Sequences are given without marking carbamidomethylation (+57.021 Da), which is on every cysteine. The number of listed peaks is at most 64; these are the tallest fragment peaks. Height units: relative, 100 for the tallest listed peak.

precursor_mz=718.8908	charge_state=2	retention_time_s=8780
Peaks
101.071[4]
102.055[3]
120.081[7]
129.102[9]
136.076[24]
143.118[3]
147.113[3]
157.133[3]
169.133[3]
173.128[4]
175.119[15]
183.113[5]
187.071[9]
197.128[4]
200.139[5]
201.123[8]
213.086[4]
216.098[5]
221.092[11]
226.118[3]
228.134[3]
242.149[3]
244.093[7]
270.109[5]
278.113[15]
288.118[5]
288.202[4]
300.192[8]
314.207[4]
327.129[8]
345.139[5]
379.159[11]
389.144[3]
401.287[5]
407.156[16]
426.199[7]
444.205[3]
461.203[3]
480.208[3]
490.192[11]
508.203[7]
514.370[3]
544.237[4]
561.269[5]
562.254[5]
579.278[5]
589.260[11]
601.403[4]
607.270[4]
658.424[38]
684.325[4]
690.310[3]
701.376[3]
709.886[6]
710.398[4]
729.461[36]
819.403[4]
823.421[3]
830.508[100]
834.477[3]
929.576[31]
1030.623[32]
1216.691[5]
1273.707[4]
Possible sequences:
- YGGETVTAGSILIR (confidence 99%)
Modifications: none
Formula: C63H105N17O21
Mass error: -0.0 ppm
Bond coverage: 13 of 13
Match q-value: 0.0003
Specificity: one end was not made by the enzyme
Residues the ladder does not order: none
Peak annotations: y1 +R (175.12), y2 +I (288.20), y3 +L (401.29), y4 +I (514.37), y5 +S (601.40), y6 +G (658.42), y7 +A (729.46), y8 +T (830.51), y9 +V (929.58), y10 +T (1030.62), y12 +GE (1216.69), y13 +G (1273.71), b2 +YG (221.09), b3 +G (278.11), b4 +E (407.16), b5 +T (508.20), b6 +V (607.27), b4-H2O (389.14), b5-H2O (490.19), b6-H2O (589.26), b7-H2O (690.31), a4 (379.16), a5 (480.21), a6 (579.28), prec-H2O++ (709.89), int(TV-CO) (173.13), int(TV-H2O) (183.11), int(GE) (187.07), int(TV) (201.12), int(AGS) (216.10), int(GGE) (244.09), int(GET-H2O) (270.11), int(GET) (288.12), int(SIL) (314.21), int(GGET) (345.14), immonium E (102.06), immonium Y (136.08)

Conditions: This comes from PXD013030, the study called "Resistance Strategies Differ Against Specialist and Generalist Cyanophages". Protein cleavage by trypsin. Instrument: Q Exactive (fragmentation by HCD).